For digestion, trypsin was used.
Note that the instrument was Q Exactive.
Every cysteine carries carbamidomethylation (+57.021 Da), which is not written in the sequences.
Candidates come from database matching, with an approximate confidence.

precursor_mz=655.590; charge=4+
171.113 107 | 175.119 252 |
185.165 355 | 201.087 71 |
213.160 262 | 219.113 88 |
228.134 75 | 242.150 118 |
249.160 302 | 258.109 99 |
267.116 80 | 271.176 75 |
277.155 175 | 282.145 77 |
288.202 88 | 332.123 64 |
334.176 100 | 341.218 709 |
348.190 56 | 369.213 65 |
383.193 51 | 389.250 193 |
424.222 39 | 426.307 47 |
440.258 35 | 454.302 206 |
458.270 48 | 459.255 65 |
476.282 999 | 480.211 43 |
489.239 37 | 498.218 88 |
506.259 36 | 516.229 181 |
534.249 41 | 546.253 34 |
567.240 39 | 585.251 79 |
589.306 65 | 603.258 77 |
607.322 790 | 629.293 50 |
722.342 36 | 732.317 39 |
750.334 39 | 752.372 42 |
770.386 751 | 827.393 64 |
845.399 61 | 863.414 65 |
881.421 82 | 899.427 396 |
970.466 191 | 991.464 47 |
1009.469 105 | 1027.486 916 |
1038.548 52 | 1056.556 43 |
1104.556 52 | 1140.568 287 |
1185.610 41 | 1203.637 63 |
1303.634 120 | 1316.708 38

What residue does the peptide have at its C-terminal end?
That is arginine (R).

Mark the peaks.
171.11 -> internal-LG, 175.12 -> y(1), 185.17 -> a(2), 201.09 -> internal-AE, 213.16 -> b(2), 228.13 -> internal-VQ, 242.15 -> internal-QL, 249.16 -> internal-LY-CO, 258.11 -> internal-GAE, 271.18 -> y(2)-NH3, 277.16 -> internal-LY, 288.20 -> y(2), 334.18 -> internal-YLG, 341.22 -> b(3), 348.19 -> internal-SFL, 389.25 -> y(3), 424.22 -> internal-FLY, 426.31 -> a(4), 454.30 -> b(4), 458.27 -> y(4)-H2O, 459.26 -> y(4)-NH3, 476.28 -> y(4), 516.23 -> internal-PTTTD, 589.31 -> y(5)-H2O, 603.26 -> internal-PTTTDS, 607.32 -> y(5), 752.37 -> y(6)-H2O, 770.39 -> y(6), 881.42 -> y(7)-H2O, 899.43 -> y(7), 970.47 -> y(8), 1009.47 -> y(9)-H2O, 1027.49 -> y(9), 1038.55 -> b(10)-H2O, 1056.56 -> b(10), 1140.57 -> y(10), 1185.61 -> b(11)-H2O, 1303.63 -> y(11), 1316.71 -> b(12)

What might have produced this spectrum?
LVQLPTTTDSFLYLGAEYMSTIR - 0.99

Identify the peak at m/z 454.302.
m/z 454.302 is identified as b(4), representing the first 4 residues (LVQL), charge 1+.